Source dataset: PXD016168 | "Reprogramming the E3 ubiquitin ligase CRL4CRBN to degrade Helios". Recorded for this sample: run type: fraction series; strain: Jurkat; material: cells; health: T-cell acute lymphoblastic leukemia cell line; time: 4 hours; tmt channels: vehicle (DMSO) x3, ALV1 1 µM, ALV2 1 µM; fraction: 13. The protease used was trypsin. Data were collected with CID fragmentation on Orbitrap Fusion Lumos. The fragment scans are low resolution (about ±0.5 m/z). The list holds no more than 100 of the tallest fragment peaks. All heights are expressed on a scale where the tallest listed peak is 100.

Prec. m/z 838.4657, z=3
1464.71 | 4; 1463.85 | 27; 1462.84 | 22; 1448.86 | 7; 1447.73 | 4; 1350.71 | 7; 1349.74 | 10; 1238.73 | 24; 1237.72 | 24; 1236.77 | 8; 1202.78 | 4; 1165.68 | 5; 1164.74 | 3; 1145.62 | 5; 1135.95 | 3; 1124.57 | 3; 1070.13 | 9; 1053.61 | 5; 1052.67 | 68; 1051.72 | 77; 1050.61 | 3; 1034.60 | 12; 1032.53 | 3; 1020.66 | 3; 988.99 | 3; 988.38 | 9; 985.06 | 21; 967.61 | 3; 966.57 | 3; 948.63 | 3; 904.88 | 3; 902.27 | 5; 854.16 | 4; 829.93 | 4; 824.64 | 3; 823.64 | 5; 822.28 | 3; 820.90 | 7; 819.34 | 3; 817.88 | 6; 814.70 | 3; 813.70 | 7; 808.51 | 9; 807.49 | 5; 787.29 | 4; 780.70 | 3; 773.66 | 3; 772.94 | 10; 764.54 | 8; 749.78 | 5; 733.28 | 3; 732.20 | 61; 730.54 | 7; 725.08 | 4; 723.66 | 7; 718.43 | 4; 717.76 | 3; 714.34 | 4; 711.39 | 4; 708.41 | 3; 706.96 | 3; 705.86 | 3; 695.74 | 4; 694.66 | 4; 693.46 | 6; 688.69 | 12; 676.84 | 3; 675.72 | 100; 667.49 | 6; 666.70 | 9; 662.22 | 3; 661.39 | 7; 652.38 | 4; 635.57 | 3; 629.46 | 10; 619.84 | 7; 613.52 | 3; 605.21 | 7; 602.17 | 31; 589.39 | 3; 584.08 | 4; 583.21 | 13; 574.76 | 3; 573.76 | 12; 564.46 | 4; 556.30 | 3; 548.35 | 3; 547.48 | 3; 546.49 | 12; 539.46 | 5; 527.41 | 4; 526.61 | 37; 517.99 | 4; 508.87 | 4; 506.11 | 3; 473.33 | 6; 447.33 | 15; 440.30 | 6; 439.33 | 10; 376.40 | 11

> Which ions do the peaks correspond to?
y1 (376.40) | y2 (447.33) | y7++ (526.61) | y3 (546.49) | y3 isotope (547.48) | b9++ (573.76) | y8++ (583.21) | b10++ (602.17) | b4 (629.46) | b11-H2O++ (666.70) | b11++ (675.72) | y4 (693.46) | b5 (730.54) | b12++ (732.20) | y5 (807.49) | y7 (1051.72) | b9 (1145.62) | y8 (1164.74) | b10 (1202.78) | b11 (1349.74) | b11 isotope (1350.71) | b12 (1462.84)

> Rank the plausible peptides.
- [TMT6plex]-AQSLTTGQEGFIPFNFVAK[TMT6plex]	99%

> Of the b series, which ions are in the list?
b4, b5, b9, b10, b11 and b12.

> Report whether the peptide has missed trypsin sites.
No, none.

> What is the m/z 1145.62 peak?
mz=1145.62; ion=b9; description=the first 9 residues (AQSLTTGQE), charge 1+